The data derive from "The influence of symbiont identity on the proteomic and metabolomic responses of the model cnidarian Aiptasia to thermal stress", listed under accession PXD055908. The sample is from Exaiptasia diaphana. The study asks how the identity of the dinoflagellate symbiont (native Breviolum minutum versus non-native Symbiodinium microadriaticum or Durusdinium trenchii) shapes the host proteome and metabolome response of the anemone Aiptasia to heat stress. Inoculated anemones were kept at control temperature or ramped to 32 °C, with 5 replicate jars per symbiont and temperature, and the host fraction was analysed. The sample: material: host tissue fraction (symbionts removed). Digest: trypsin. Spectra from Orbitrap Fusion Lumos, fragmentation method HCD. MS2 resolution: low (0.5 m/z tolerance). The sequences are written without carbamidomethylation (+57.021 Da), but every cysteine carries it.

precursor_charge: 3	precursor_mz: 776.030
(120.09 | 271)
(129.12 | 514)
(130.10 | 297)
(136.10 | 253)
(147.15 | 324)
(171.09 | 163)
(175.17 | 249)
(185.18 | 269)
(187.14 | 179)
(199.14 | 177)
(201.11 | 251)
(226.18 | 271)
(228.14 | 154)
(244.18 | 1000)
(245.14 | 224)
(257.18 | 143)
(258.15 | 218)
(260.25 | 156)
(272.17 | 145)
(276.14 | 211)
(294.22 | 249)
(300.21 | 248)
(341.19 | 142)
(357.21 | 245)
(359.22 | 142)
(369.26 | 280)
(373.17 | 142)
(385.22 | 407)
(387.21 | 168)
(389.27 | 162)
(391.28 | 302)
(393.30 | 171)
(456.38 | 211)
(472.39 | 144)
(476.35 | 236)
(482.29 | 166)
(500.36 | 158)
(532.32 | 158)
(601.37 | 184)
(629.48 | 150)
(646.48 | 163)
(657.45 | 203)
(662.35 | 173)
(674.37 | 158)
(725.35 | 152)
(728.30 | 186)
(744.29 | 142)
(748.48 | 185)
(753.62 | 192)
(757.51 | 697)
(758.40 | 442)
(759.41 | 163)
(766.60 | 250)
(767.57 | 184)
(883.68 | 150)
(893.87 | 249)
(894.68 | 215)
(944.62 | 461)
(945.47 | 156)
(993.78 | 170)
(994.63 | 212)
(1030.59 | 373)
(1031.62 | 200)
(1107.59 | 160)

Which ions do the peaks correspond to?
147.15 (y1) | 260.25 (y2) | 391.28 (y3) | 748.48 (y7) | 1107.59 (y10) | 893.87 (y16++) | 944.62 (y17++) | 129.12 (y1-H2O) | 373.17 (y3-H2O) | 199.14 (a2) | 728.30 (y13++ or a7) | 136.10 (immonium Y)

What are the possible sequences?
EPIVTSEDYGKDEDSAQAMLK [confident]

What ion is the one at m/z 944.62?
m/z 944.62 corresponds to y17++, i.e. the last 17 residues (TSEDYGKDEDSAQAMLK), charge 2+.

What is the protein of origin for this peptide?
Spectrin alpha chain (A0A913XIN2), residues 913 to 933.

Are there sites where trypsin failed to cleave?
1 skipped, after K11.